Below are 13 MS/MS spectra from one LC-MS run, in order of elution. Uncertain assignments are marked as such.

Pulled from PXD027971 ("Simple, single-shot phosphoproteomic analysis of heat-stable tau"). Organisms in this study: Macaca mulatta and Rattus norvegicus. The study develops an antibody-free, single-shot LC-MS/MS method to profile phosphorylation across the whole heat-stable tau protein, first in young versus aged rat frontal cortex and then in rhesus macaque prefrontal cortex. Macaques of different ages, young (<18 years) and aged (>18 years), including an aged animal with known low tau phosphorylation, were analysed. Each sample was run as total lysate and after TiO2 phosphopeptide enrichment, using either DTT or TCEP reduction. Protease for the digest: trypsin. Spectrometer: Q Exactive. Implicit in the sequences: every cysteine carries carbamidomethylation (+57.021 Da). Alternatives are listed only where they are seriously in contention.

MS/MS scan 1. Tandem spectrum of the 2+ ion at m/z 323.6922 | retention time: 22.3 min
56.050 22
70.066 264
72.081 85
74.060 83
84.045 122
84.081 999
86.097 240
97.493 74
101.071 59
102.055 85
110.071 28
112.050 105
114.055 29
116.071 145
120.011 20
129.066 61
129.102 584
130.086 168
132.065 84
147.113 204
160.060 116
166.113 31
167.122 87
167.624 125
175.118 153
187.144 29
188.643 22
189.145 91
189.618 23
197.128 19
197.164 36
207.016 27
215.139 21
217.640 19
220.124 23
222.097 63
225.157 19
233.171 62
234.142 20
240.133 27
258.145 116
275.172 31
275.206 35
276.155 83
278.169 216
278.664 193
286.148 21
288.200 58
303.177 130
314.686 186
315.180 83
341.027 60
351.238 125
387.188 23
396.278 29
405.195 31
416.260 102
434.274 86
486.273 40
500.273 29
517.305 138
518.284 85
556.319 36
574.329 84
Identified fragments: no ion series assigned
Assignment: unknown

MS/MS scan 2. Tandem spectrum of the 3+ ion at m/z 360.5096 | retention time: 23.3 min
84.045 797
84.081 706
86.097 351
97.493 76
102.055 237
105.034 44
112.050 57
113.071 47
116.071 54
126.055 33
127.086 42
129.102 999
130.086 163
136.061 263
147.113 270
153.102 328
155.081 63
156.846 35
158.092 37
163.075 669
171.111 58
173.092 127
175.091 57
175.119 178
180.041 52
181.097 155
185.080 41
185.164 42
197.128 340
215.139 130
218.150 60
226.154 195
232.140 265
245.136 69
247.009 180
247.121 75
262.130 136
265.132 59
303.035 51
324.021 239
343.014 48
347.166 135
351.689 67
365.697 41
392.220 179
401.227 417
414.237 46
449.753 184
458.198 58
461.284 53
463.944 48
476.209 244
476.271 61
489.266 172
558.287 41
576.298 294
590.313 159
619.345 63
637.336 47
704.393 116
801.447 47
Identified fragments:
immonium K-NH3	84.08
y_1-H2O	129.10
y_1-NH3	130.09
y_1	147.11
b_2-H3PO4	181.10
y_2	218.15
y_5 2+	245.14
y_8 2+	401.23
y_9 2+	449.75
b_9-H2O 2+	458.20
y_5	489.27
y_6-H2O	558.29
y_6	576.30
y_7	704.39
y_8	801.45
Assignment: T[+79.9663]PPKSPSSAK, 95%

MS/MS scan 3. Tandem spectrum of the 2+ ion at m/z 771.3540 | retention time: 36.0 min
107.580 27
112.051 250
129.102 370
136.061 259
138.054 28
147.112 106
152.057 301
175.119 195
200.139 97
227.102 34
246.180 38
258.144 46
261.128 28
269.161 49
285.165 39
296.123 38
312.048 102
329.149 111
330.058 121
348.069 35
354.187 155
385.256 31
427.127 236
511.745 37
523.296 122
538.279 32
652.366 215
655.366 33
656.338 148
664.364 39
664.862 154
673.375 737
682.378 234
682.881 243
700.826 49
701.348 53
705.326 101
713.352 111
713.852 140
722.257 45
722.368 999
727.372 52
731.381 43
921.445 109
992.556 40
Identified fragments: no ion series assigned
Assignment: none found

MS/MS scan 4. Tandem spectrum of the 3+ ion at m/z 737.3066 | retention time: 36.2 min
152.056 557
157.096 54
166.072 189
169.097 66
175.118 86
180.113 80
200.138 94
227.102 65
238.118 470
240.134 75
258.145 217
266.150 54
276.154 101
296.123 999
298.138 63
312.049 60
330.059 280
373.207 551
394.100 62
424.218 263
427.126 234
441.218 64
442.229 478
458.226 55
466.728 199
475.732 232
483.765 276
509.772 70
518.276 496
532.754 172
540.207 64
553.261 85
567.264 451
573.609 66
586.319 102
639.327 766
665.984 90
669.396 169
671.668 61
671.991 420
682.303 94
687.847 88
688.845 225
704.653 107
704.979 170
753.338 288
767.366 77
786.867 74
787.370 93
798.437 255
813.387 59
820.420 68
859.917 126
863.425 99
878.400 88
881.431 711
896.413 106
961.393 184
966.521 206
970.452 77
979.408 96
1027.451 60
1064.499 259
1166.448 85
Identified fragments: no ion series assigned
Assignment: none found

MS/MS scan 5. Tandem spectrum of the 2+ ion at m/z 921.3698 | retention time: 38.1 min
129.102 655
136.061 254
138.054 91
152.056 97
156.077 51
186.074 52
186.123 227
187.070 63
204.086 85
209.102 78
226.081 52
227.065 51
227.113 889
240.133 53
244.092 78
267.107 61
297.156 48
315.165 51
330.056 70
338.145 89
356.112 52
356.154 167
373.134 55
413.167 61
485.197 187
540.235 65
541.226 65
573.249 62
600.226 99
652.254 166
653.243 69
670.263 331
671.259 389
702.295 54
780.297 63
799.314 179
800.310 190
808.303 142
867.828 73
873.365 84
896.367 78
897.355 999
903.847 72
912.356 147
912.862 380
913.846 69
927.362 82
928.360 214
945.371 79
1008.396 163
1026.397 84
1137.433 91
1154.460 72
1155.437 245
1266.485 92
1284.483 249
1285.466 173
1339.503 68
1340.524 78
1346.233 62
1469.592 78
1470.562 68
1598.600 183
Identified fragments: no ion series assigned
Assignment: no peptide assigned

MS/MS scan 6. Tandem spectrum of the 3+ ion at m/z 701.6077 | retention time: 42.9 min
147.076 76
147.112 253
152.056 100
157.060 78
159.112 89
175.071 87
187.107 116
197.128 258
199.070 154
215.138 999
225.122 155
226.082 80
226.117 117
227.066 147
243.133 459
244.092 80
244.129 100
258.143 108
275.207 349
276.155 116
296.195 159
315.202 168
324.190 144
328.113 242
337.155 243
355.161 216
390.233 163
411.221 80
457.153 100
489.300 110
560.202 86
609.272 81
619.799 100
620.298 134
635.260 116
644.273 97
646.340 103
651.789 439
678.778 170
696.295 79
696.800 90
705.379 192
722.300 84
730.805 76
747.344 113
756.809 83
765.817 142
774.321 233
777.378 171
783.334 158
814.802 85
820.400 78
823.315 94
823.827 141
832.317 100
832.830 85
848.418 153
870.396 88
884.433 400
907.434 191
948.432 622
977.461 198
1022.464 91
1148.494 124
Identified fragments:
y_1	147.11
y_3-NH3 2+	187.11
a_2	215.14
b_2-H2O	225.12
b_2	243.13
y_2	275.21
b_3-H2O	324.19
y_3	390.23
b_4-H2O	411.22
y_4	489.30
y_6	705.38
y_7	820.40
y_16-H3PO4 2+	832.32
y_8	907.43
y_9	1022.46
y_11-H2O	1148.49
Assignment: ELVSSS[+79.9663]S[+79.9663]SGSDSDSEVDKK, 10% / ELVSSSSS[+79.9663]GS[+79.9663]DSDSEVDKK, 10% / ELVSSS[+79.9663]SSGS[+79.9663]DSDSEVDKK, 5% / ELVSSSS[+79.9663]SGS[+79.9663]DSDSEVDKK, 5%

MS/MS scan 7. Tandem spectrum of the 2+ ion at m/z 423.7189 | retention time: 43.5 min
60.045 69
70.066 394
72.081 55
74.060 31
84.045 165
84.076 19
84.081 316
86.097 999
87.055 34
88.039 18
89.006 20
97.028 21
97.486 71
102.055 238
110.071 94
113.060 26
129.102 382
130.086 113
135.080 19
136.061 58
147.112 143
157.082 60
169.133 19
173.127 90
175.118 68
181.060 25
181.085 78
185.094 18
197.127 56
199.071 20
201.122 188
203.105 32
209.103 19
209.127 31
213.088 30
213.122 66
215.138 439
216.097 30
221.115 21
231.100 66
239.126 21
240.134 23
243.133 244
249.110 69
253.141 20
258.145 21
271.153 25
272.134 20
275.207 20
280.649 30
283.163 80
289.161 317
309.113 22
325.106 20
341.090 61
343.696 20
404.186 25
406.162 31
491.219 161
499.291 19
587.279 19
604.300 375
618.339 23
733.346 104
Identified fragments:
immonium S	60.05
immonium E-H2O	84.05
immonium L/I	86.10
immonium N	87.06
immonium D	88.04
immonium E	102.06
int(LS-CO)	173.13
y_1	175.12
int(LS)	201.12
a_2	215.14
b_2	243.13
y_2-NH3	272.13
y_2	289.16
y_3	404.19
y_4	491.22
y_5-NH3	587.28
y_5	604.30
y_6	733.35
Assignment: LELSDNR, 95%

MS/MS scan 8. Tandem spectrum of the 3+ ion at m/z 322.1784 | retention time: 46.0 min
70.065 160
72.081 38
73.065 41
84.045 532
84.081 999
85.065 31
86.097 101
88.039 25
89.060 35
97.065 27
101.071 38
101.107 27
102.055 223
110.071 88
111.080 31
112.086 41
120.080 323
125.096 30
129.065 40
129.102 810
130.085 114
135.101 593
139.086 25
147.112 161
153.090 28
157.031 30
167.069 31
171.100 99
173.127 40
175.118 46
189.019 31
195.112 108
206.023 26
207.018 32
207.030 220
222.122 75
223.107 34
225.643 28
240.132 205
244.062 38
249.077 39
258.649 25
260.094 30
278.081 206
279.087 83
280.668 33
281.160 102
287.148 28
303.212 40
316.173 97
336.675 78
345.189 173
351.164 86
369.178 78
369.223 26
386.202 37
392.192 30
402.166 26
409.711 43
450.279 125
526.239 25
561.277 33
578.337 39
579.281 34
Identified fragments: no ion series assigned
Assignment: not identified

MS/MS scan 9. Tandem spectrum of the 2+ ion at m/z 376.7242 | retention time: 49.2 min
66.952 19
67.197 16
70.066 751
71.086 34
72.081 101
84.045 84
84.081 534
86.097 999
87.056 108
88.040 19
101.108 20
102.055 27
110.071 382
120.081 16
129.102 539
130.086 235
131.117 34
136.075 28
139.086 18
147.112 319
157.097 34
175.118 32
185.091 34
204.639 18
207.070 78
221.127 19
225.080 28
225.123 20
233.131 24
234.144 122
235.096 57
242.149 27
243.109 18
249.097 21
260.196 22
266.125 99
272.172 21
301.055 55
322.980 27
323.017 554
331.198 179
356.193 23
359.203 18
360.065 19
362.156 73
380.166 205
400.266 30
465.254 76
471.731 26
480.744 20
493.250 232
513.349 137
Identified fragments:
immonium Q-NH3	84.05
immonium K-NH3	84.08
immonium L/I	86.10
immonium K	101.11
immonium H	110.07
y_1-H2O	129.10
y_1-NH3	130.09
y_1	147.11
b_3	243.11
y_2	260.20
b_4	356.19
a_5	465.25
b_5	493.25
Assignment: GQGLHLK, 25%

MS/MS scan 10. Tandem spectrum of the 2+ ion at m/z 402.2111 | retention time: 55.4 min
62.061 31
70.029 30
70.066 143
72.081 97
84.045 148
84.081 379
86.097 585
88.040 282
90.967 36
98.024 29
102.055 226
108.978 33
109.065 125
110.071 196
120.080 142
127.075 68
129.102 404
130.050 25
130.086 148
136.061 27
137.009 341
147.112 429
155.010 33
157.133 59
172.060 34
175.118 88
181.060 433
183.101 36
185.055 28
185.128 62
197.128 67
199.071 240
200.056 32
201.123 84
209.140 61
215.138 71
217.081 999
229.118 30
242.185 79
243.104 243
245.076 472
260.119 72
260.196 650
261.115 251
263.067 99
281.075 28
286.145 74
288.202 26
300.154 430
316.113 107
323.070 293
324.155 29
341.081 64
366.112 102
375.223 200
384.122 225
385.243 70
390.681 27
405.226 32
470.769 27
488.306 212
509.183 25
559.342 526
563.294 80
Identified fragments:
immonium E-H2O	84.05
immonium K-NH3	84.08
immonium L/I	86.10
a_1	88.04
immonium E	102.06
y_1-H2O	129.10
y_1-NH3	130.09
y_1	147.11
int(AL-CO)	157.13
int(AL)	185.13
int(LD-CO)	201.12
a_2	217.08
int(LD)	229.12
y_2-H2O	242.19
b_2	245.08
y_2	260.20
int(ALD)	300.15
b_3	316.11
y_3	375.22
y_4	488.31
y_5	559.34
Assignment: DEALDIK, 75%

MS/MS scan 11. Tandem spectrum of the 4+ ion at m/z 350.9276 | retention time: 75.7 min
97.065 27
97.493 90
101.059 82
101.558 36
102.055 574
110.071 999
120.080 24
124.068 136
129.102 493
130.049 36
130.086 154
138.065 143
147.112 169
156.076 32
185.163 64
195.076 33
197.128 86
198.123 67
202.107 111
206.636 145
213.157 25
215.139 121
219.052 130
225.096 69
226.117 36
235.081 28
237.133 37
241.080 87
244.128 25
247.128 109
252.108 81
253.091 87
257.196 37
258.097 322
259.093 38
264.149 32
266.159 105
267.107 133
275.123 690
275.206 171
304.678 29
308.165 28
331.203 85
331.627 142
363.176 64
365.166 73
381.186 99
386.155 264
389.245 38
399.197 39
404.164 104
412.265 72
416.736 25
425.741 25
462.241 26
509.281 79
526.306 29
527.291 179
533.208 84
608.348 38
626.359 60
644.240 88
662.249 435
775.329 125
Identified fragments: no ion series assigned
Assignment: no confident match

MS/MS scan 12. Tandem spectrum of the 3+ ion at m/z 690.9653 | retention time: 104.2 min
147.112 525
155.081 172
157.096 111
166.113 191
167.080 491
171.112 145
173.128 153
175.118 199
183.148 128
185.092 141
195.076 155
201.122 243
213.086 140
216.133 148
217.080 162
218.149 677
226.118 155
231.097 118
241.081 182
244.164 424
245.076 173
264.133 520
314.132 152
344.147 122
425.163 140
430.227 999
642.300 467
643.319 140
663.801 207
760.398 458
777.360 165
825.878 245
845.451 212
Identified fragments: no ion series assigned
Assignment: unknown

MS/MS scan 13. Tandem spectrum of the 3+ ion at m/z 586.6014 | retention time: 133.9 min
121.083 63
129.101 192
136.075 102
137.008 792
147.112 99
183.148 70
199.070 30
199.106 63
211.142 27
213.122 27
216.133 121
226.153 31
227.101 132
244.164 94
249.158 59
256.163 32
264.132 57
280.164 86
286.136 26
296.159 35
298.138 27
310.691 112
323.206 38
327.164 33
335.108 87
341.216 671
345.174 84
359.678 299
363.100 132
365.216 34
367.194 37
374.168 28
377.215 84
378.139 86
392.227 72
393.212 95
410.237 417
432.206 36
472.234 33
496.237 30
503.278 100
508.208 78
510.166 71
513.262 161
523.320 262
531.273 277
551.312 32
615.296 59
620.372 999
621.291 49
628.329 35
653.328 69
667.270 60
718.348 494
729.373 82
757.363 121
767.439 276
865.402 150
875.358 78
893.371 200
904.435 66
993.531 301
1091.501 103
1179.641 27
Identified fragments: no ion series assigned
Assignment: no peptide assigned